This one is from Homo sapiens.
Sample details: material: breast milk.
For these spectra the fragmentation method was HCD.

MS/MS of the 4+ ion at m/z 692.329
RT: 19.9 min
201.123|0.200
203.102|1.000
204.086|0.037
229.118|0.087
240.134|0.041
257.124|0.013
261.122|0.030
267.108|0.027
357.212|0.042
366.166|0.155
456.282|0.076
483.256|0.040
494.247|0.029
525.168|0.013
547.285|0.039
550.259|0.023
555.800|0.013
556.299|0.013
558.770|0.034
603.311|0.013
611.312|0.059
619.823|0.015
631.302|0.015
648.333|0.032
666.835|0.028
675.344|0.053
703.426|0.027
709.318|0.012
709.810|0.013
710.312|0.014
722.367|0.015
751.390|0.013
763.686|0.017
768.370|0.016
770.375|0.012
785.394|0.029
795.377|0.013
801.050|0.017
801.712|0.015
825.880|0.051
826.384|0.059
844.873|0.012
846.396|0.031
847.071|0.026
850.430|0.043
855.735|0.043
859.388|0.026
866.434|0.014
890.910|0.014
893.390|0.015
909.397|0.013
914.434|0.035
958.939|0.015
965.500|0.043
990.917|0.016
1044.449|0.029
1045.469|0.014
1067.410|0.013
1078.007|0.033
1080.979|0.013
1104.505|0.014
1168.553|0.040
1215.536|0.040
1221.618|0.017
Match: VEKVKHEDQQQGEDEHQDKIYPS - 99%
Elemental formula: C117H180N34O44
Calculated monoisotopic mass: 2765.2893 Da
Matched intensity: 75%
Bonds covered: 14 of 22
Protein match: Beta-casein (CSN2, P05814)
Species: Homo sapiens
Observed mass: 2765.287 Da
Assigned peaks:
201.123|0.200 "a2"
203.102|1.000 "y2"
204.086|0.037 "unknown"
229.118|0.087 "b2"
240.134|0.041 "unknown"
257.124|0.013 "int QQ"
261.122|0.030 "int YP"
267.108|0.027 "int HE"
357.212|0.042 "b3"
366.166|0.155 "y3"
456.282|0.076 "b4"
483.256|0.040 "b8 2+"
494.247|0.029 "y8 2+"
525.168|0.013 "unknown"
547.285|0.039 "b9 2+"
550.259|0.023 "y9-NH3 2+"
555.800|0.013 "unknown"
556.299|0.013 "unknown"
558.770|0.034 "y9 2+"
603.311|0.013 "unknown"
611.312|0.059 "b10 2+"
619.823|0.015 "unknown"
631.302|0.015 "unknown"
648.333|0.032 "unknown"
666.835|0.028 "b11-NH3 2+"
675.344|0.053 "b11 2+"
703.426|0.027 "b6-H2O"
709.318|0.012 "y12 2+"
709.810|0.013 "unknown"
710.312|0.014 "unknown"
722.367|0.015 "y6"
751.390|0.013 "unknown"
763.686|0.017 "unknown"
768.370|0.016 "b13 2+"
770.375|0.012 "unknown"
785.394|0.029 "unknown"
795.377|0.013 "unknown"
801.050|0.017 "b20 3+"
801.712|0.015 "unknown"
825.880|0.051 "b14 2+"
826.384|0.059 "b14 2+ M+1"
844.873|0.012 "unknown"
846.396|0.031 "unknown"
847.071|0.026 "unknown"
850.430|0.043 "y7"
855.735|0.043 "unknown"
859.388|0.026 "unknown"
866.434|0.014 "unknown"
890.910|0.014 "unknown"
893.390|0.015 "unknown"
909.397|0.013 "unknown"
914.434|0.035 "unknown"
958.939|0.015 "b16 2+"
965.500|0.043 "b8"
990.917|0.016 "unknown"
1044.449|0.029 "unknown"
1045.469|0.014 "unknown"
1067.410|0.013 "unknown"
1078.007|0.033 "unknown"
1080.979|0.013 "unknown"
1104.505|0.014 "unknown"
1168.553|0.040 "unknown"
1215.536|0.040 "unknown"
1221.618|0.017 "b10"